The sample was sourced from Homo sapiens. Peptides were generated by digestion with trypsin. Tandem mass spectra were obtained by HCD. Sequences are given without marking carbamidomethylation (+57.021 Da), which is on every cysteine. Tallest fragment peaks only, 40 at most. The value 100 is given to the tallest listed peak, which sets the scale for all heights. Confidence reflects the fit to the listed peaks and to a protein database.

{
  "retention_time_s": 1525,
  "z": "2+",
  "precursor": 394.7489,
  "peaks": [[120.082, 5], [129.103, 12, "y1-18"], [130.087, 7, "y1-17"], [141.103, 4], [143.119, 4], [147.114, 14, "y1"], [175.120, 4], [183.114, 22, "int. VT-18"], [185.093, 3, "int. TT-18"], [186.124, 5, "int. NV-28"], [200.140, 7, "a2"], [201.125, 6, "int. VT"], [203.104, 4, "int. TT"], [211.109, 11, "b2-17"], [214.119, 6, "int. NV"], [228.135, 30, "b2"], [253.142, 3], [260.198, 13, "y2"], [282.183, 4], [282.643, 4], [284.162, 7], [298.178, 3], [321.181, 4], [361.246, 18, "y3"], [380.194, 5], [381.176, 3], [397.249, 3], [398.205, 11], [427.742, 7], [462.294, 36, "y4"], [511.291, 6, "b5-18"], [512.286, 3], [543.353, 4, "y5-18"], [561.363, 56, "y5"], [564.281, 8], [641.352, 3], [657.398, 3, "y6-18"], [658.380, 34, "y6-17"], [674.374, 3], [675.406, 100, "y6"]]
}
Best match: INVTTLK (99%)
PTMs: none
Formula: C35H65N9O11
Monoisotopic mass: 787.4804 Da
Precursor mass error: +3.7 ppm
Matched intensity: 82%
Organism: Homo sapiens
Measured neutral mass: 787.483 Da
Order not fixed by the main ion series: none